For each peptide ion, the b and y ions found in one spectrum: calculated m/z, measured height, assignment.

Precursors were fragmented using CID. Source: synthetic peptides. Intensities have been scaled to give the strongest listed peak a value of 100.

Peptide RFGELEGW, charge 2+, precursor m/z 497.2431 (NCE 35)
205.097 42 y1
262.119 68 y2
304.177 3 b2
361.198 2 b3
366.687 7 b6^2+
391.161 15 y3
395.198 7 b7^2+
490.241 18 b4
504.245 4 y4
603.325 28 b5
633.288 5 y5
690.309 3 y6
732.367 100 b6
789.389 62 b7

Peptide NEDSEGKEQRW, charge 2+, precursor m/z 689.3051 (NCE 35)
205.097 2 y1
244.093 19 b2
359.120 17 b3
361.198 16 y2
373.701 1 y5^2+
402.212 11 y6^2+
446.152 7 b4
466.733 4 y7^2+
489.257 83 y3
509.210 11 b9^2+
510.249 77 y8^2+
567.762 100 y9^2+
575.194 11 b5
587.260 72 b10^2+
618.299 76 y4
632.216 36 b6
746.394 17 y5
760.311 8 b7
803.416 88 y6
889.353 33 b8
932.458 23 y7
1017.412 5 b9
1019.490 41 y8
1134.517 30 y9

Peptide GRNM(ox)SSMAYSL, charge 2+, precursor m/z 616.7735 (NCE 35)
219.134 35 y2
328.173 2 b3
382.197 18 y3
426.179 5 b8^2+
453.234 7 y4
475.208 8 b4
507.710 47 b9^2+
551.226 100 b10^2+
562.240 4 b5
584.275 22 y5
588.263 4 y10^2+
649.272 5 b6
671.307 2 y6
758.339 2 y7
780.313 16 b7
851.350 46 b8
1014.413 93 b9
1101.445 4 b10

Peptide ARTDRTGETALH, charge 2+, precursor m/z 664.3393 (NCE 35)
329.193 8 b3
441.246 15 y4
444.220 100 b4
494.744 8 b9^2+
500.246 8 y9^2+
530.263 31 b10^2+
550.770 15 y10^2+
570.288 8 y5
586.805 100 b11^2+
600.321 38 b5
627.310 23 y6
628.821 23 y11^2+
728.357 15 y7
884.458 69 y8
887.433 15 b8
1100.533 15 y10
1172.602 15 b11

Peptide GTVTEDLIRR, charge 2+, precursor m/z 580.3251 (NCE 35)
175.119 22 y1
258.145 7 b3
331.220 3 y2
336.711 30 y5^2+
359.193 10 b4
401.233 13 y6^2+
444.304 8 y3
451.756 27 y7^2+
488.235 10 b5
493.269 10 b9^2+
501.291 18 y8^2+
551.814 43 y9^2+
557.388 100 y4
603.262 7 b6
672.415 13 y5
716.346 3 b7
801.458 5 y6
829.430 3 b8
902.505 8 y7
985.531 43 b9

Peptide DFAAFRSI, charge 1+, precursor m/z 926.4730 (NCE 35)
334.140 2 b3
405.177 2 b4
552.245 2 b5
593.341 4 y5
664.378 2 y6
708.346 10 b6
795.378 6 b7
811.446 100 y7